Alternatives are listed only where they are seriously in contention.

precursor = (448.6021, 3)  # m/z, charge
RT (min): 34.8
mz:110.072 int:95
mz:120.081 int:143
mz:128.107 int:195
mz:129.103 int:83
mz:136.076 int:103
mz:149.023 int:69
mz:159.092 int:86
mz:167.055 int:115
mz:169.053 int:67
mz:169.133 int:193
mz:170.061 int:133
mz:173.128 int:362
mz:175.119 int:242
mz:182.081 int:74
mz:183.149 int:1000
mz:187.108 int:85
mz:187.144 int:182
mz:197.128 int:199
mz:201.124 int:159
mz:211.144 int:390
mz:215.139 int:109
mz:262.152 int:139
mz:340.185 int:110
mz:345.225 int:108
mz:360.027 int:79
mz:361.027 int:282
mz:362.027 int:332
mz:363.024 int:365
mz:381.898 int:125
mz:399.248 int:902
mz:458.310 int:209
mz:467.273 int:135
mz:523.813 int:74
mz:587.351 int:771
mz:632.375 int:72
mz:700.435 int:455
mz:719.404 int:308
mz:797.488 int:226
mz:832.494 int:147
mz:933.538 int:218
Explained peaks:
m/z 173.128: a2
m/z 175.119: y1
m/z 201.124: b2
m/z 381.898: y10³⁺
m/z 467.273: y8²⁺
m/z 523.813: y9²⁺
m/z 632.375: y5
m/z 719.404: y6
m/z 832.494: y7
m/z 933.538: y8
Potential peptides:
#1 VTPLTLSSELKR (confidence 0.99)
Matched intensity: 20%
Bond coverage: 7 of 11
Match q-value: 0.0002
Organism: Caulobacter vibrioides
Cleavage: one end was not made by the enzyme
Order not fixed by the main ion series: V1-T2, S8-K11

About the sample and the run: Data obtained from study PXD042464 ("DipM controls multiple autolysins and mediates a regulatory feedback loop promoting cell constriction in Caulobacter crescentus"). Taxon: Caulobacter vibrioides. Experimental condition: strain: NA1000 derivative; material: cells; extract: anti-FLAG co-immunoprecipitation after formaldehyde crosslinking. Digestion enzyme: trypsin. Instrument = Q Exactive Plus; fragmentation = HCD.